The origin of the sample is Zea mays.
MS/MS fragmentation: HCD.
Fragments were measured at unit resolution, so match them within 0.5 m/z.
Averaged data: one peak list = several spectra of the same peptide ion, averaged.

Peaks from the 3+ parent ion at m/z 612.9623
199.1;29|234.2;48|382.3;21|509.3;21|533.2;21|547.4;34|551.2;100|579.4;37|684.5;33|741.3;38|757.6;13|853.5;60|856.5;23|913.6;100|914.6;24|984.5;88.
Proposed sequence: GEHEDTALAGGDHVITSK
Conf.: 0.90
Modifications: none; Monoisotopic mass: 1835.8650 Da; Share of listed intensity explained: 76%; Cleavages seen: 8 of 17
Identified fragments:
- y2, 234.2
- y5, 547.4
- y16^3, 551.2
- y6, 684.5
- y15^2, 757.6
- b8, 853.5
- y8, 856.5
- y9, 913.6
- y9 isotope, 914.6
- y10, 984.5